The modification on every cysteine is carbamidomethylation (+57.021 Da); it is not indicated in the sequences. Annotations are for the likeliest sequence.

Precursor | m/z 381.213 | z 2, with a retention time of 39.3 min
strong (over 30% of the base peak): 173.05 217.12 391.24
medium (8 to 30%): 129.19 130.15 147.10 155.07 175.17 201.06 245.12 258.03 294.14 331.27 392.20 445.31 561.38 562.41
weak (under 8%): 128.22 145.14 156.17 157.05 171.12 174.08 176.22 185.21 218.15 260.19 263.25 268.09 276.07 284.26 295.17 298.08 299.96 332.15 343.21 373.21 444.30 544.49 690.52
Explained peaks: 147.10 y1 +K, 294.14 y2 +F, 391.24 y3 +P, 561.38 y5 +GL, 201.06 b2 +AE, 258.03 b3 +G, 276.07 y2-18, 373.21 y3-18, 173.05 a2, 343.21 a4, 392.20 y3 isotope, 562.41 y5 isotope
Ranked matches:
1. AEGLPFK - 99%
PTMs: none
Elemental formula: C36H56N8O10
Backbone bonds with an ion: 5 of 6
Neutral mass: 760.411 Da

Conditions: The sample was prepared from Methylorubrum extorquens PA1. Experimental condition: strain: PA1; material: bacterial cells; setting: in planta (Arabidopsis thaliana phyllosphere). The enzyme used for digestion was trypsin. How were the spectra acquired? On Orbitrap Fusion, using HCD. Fragment masses are of low resolution, good to about 0.5 m/z.